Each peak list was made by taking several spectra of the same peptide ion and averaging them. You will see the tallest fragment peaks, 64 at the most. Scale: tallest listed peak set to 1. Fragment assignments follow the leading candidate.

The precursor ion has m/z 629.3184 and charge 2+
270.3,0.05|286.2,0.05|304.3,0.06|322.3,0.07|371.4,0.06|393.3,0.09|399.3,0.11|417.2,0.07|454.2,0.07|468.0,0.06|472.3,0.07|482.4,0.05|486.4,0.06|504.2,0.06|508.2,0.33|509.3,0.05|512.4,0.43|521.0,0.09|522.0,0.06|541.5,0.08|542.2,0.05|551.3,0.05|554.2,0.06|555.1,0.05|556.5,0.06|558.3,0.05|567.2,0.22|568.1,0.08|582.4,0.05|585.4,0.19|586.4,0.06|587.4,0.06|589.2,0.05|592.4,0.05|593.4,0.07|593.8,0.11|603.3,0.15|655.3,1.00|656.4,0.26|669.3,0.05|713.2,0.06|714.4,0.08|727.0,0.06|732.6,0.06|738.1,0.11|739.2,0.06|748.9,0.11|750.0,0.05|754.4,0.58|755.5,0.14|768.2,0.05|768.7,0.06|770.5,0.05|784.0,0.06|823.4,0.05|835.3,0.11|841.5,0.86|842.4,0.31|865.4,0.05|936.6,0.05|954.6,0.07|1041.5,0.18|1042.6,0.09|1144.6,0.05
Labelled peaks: {"322.3": "y2", "393.3": "y3", "508.2": "y4", "655.3": "y5", "754.4": "y6", "841.5": "y7", "954.6": "y8", "1041.5": "y9", "1144.6": "y10", "417.2": "b4", "504.2": "b5", "603.3": "b6", "865.4": "b8", "823.4": "y7-H2O", "512.4": "y9-H2O++", "286.2": "b3-H2O", "399.3": "b4-H2O", "585.4": "b6-H2O", "509.3": "y4 iso1", "586.4": "b6-H2O iso1", "656.4": "y5 iso1", "755.5": "y6 iso1", "842.4": "y7 iso1", "1042.6": "y9 iso1"}
Likeliest peptide: LCSLSVFDAFR (prob. 99%)
Modified residues: none
Monoisotopic mass: 1256.6223 Da
Matched intensity: 66%
Source protein: Anthranilate synthase component 1 (trpE, P00895)
Protein positions: 118-128
Stretches of unproven order: F10-R11

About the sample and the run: The sample was sourced from Escherichia coli. Peptides were fragmented with CID. Fragment masses are of low resolution, good to about 0.5 m/z.